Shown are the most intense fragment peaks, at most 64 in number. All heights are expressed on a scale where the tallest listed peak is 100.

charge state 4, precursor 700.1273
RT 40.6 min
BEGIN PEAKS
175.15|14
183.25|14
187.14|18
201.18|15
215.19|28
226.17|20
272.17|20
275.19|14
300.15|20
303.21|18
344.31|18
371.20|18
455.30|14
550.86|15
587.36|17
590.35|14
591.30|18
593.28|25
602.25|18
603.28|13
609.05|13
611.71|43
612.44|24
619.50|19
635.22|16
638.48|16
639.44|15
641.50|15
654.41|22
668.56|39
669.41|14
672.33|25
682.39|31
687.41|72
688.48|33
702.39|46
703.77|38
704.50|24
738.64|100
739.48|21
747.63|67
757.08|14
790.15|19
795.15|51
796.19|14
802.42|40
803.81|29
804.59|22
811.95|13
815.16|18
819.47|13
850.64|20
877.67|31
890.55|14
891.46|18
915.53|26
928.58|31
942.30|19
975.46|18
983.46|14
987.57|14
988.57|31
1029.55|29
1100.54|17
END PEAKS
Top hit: YRLVAVPHGNDIASLFELDPTTLQK
Certainty: near certain, 99%
PTMs: none; Formula: C127H201N33O38; Error: -0.3 ppm; Intensity explained: 47%; Cleavages seen: 12 of 24; Species: Mus musculus; Precursor neutral mass: 2796.480 Da; Order not fixed by the main ion series: Y1-V6, P7-D11, T21-L23, Q24-K25
Fragment ions: {"275.19": "y2", "303.21": "b2-NH3", "344.31": "y6++", "371.20": "y3-NH3", "590.35": "y5", "611.71": "b11++", "668.56": "b12++", "687.41": "y6", "688.48": "y6 M+1", "702.39": "b6", "703.77": "b13++", "738.64": "b14-H2O++", "747.63": "b14++", "795.15": "b15-H2O++", "802.42": "y7", "803.81": "b15++", "877.67": "b16++", "915.53": "y8", "942.30": "b17++", "975.46": "b9-H2O"}

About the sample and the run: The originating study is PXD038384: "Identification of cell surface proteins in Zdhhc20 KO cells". This one is from Mus musculus. Conditions of this sample: material: pancreatic cancer cells; genotype: wild type (parental); extract: cell surface biotinylation enrichment. The digesting enzyme was trypsin. The spectra come from Orbitrap Fusion Lumos, and fragmentation was by HCD. Fragment masses are of low resolution, good to about 0.5 m/z.